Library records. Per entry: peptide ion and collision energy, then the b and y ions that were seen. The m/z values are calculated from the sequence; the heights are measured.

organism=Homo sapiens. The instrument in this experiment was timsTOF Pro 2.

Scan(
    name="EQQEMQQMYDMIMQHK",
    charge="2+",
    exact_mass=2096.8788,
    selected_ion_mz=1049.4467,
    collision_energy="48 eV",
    mz=[284.172, 386.167, 515.210, 543.271, 646.250, 656.355, 774.309, 787.395, 902.367, 902.422, 1033.408, 1065.486, 1196.471, 1196.526, 1311.498, 1324.585],
    intensity=[31, 44, 44, 53, 79, 27, 22, 40, 22, 56, 50, 100, 21, 25, 42, 13],
    ann=["y(2)", "b(3)", "b(4)", "y(4)", "b(5)", "y(5)", "b(6)", "y(6)", "b(7)", "y(7)", "b(8)", "y(8)", "b(9)", "y(9)", "b(10)", "y(10)"]
)

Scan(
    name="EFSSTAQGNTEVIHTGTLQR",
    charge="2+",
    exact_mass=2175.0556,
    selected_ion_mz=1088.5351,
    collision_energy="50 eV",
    mz=[675.378, 751.326, 812.437, 925.521, 1024.590, 1153.632, 1425.745],
    intensity=[90, 72, 73, 100, 42, 59, 40],
    ann=["y(6)", "b(7)", "y(7)", "y(8)", "y(9)", "y(10)", "y(13)"]
)

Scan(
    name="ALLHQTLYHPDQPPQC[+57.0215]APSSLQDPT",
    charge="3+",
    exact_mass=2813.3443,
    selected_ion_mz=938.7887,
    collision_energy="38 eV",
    mz=[332.145, 460.204, 563.330, 573.288, 660.320, 709.365, 747.352, 777.462, 844.405, 915.442, 940.525, 950.462, 985.981, 1077.584, 1078.023, 1417.722],
    intensity=[41, 66, 30, 40, 56, 77, 39, 62, 83, 88, 56, 100, 52, 39, 45, 38],
    ann=["y(3)", "y(4)", "b(5)", "y(5)", "y(6)", "b(12)++", "y(7)", "b(7)", "y(8)", "y(9)", "b(8)", "b(16)++", "b(17)++", "b(9)", "b(19)++", "b(12)"]
)

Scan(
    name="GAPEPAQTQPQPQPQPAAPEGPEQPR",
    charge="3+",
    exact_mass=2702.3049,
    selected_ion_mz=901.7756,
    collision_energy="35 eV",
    mz=[523.251, 574.788, 651.310, 683.347, 687.344, 751.373, 752.357, 799.900, 880.416, 909.442, 912.455, 976.485, 977.469, 980.480, 1027.009, 1051.517, 1105.527, 1148.569, 1175.083, 1276.628, 1330.639, 1373.681],
    intensity=[23, 35, 100, 73, 97, 27, 52, 45, 26, 59, 92, 44, 52, 55, 53, 49, 55, 56, 54, 27, 37, 30],
    ann=["b(6)", "y(11)++", "b(7)", "y(6)", "y(13)++", "y(14)++", "b(8)", "y(15)++", "b(9)", "y(8)", "y(17)++", "y(18)++", "b(10)", "y(9)", "y(19)++", "y(10)", "b(11)", "y(11)", "y(22)++", "y(12)", "b(13)", "y(13)"]
)

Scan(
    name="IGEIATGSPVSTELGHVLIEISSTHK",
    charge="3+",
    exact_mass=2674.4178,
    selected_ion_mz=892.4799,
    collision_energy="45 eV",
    mz=[300.155, 472.251, 514.293, 559.283, 642.346, 672.367, 717.409, 729.378, 801.410, 824.931, 875.970, 881.473, 914.494, 925.499, 974.031, 1027.578, 1046.058, 1096.582, 1113.579, 1126.647, 1132.100, 1188.642, 1263.706, 1355.705],
    intensity=[62, 39, 26, 64, 33, 83, 32, 38, 100, 84, 73, 6, 66, 41, 86, 43, 45, 62, 29, 63, 57, 68, 46, 54],
    ann=["b(3)", "y(4)", "y(9)++", "y(5)", "b(7)", "y(6)", "y(13)++", "b(8)", "y(7)", "b(17)++", "y(16)++", "b(18)++", "y(8)", "b(10)", "y(18)++", "y(9)", "y(20)++", "y(21)++", "b(12)", "y(10)", "y(22)++", "y(23)++", "y(11)", "b(14)"]
)

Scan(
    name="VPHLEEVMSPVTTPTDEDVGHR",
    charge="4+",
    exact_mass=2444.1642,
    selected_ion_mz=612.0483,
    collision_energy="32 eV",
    mz=[197.128, 369.199, 468.268, 513.236, 563.760, 576.314, 583.295, 705.357, 712.337, 712.344, 804.425, 827.364, 928.412, 935.466, 1022.498, 1025.465, 1126.512, 1227.560, 1326.628],
    intensity=[81, 40, 91, 58, 45, 52, 69, 51, 68, 17, 100, 44, 34, 42, 19, 53, 46, 13, 29],
    ann=["b(2)", "y(3)", "y(4)", "y(9)++", "y(10)++", "b(5)", "y(5)", "b(6)", "y(6)", "y(13)++", "b(7)", "y(7)", "y(8)", "b(8)", "b(9)", "y(9)", "y(10)", "y(11)", "y(12)"]
)